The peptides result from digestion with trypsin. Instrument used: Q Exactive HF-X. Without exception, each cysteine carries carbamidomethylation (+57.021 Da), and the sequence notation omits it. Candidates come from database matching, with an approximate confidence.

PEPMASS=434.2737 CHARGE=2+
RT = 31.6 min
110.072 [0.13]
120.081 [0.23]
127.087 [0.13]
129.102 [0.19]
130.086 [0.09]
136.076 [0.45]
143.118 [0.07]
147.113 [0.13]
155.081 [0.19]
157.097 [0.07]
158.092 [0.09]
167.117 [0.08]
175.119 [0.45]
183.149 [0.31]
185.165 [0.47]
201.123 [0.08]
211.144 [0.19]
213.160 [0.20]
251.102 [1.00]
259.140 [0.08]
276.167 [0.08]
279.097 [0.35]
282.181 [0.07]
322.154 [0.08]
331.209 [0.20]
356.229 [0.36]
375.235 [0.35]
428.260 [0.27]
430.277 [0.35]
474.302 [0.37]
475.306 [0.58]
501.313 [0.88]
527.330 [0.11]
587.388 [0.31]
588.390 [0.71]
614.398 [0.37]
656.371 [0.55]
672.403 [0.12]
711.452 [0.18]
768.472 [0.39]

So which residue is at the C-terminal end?
Arginine [R].

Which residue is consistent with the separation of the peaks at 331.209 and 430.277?
The peaks are 99.068 apart, matching valine (V) with residue mass 99.068.

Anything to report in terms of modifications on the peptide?
No.

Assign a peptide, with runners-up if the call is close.
VGPLAVGVR
P(correct): 99%

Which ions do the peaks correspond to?
ion	m/z
a2+	129.102
b2+	157.097
y1-NH3+	158.092
y1+	175.119
internal PLA	282.181
y3+	331.209
y7++	356.229
y4+	430.277
y5+	501.313
y6+	614.398
y7+	711.452
y8+	768.472

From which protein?
Hypothetical oxidoreductase (Rv3093c, O05772, Mycobacterium tuberculosis), residues 62 to 70.

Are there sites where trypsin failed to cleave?
No, none.

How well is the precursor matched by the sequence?
The m/z calculates to 434.2742, so the error is -1.1 ppm.

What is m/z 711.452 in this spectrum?
The signal at m/z 711.452 corresponds to y7+, namely the last 7 residues (PLAVGVR), charge 1+.